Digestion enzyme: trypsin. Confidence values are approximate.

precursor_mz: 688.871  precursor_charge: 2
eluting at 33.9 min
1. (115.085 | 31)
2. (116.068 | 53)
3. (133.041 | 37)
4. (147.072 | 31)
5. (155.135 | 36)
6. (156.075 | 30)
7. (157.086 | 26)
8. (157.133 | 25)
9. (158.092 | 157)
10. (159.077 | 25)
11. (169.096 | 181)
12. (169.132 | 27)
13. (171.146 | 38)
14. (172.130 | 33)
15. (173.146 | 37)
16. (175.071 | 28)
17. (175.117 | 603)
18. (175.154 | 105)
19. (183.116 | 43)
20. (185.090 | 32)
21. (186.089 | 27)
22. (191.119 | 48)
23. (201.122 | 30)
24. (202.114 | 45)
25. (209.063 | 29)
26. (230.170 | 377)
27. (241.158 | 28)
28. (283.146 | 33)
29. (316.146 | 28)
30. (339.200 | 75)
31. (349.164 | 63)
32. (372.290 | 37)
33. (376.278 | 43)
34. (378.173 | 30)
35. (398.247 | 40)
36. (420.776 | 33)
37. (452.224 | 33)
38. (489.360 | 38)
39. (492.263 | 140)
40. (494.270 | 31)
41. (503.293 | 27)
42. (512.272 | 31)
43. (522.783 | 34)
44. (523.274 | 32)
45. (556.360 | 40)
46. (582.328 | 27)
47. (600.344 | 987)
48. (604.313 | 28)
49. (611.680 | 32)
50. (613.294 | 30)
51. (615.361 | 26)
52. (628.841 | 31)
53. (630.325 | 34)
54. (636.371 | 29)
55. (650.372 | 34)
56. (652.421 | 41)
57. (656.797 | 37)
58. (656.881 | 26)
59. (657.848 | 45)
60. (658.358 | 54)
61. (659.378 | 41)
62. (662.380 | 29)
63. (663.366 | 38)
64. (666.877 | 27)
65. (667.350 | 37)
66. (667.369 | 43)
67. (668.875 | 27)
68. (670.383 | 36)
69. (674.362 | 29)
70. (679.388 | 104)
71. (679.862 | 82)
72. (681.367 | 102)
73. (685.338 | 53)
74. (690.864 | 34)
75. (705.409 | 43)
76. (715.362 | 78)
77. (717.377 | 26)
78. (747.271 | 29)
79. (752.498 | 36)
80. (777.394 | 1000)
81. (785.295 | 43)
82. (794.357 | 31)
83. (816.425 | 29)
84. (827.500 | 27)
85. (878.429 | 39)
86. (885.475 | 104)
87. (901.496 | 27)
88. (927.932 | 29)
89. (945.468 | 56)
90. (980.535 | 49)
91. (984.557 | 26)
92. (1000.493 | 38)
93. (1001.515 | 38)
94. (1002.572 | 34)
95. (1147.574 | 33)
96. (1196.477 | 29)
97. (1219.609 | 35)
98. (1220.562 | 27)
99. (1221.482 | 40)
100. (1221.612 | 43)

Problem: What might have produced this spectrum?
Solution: (tmt)-FDAVDPAVASR 99%

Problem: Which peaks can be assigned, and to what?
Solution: 777.394 [b5], 600.344 [y6], 175.117 [y1], 230.170 [whole tag], 169.096 [int. PA], 158.092 [y1-NH3], 492.263 [b2], 885.475 [y9], 679.862 [prec-H2O²⁺], 715.362 [y7], 339.200 [int. PAVA], 945.468 [b7], 1000.493 [y10], 662.380 [b4], 503.293 [y5], 582.328 [y6-H2O], 159.077 [int. AS]